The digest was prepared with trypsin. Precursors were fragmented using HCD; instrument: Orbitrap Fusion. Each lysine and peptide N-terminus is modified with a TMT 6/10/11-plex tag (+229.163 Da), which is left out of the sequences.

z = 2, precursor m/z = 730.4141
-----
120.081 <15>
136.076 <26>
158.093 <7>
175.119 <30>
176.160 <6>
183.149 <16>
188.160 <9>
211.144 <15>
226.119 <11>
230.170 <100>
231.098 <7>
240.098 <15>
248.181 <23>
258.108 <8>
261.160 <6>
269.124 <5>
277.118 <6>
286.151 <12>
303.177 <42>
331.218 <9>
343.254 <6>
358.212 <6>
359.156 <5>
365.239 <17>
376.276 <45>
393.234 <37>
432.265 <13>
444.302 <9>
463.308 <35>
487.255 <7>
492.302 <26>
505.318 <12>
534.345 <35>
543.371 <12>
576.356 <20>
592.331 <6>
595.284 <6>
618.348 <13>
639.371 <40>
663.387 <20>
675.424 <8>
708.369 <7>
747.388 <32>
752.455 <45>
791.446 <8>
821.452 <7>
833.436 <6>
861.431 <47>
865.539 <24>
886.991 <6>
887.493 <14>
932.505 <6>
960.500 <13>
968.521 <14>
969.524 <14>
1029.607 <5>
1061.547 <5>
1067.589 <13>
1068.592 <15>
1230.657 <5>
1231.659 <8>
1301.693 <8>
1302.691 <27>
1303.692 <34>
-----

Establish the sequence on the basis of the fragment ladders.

The neutral mass of the precursor (m/z 730.4141, 2+) is 1458.814 Da.

y series, C-terminal end first, starting from the mass of water plus a proton (19.018):
y1 175.119: +156.101 = R
y2 303.177: +128.058 = Q
y4 595.284: +292.107 = a gap, perhaps E + Y
y5 708.369: +113.085 = L/I
y6 821.452: +113.083 = L/I
y7 968.521: +147.069 = F
y8 1067.589: +99.068 = V
Going from the last y ion to the whole peptide (MH+): 392.23 = Y with the terminal +229.16

Start at 1.007 (a proton) and follow the b series from the N-terminus:
b1 393.234: +392.227 = Y with the terminal +229.16
b2 492.302: +99.068 = V
b3 639.371: +147.069 = F
b4 752.455: +113.084 = L/I
b5 865.539: +113.084 = L/I

These singly charged ions give only part of the sequence: YVFLL(292.107 Da)QR. L is written for L/I.

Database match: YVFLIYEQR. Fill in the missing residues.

Gap 292.107 -> YE (292.106)
Peptide mass: 1458.807 Da (calculated).

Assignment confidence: 0.99
Annotation: imm. F (120.081), imm. Y (136.076), y1-NH3 (158.093), y1 (175.119), whole tag (230.170), y2-NH3 (286.151), y2 (303.177), a1 (365.239), b1 (393.234), b2 (492.302), y4 (595.284), b3 (639.371), y5 (708.369), b4 (752.455), y6 (821.452), b5 (865.539), y7 (968.521), y7+i (969.524), y8 (1067.589), y8+i (1068.592)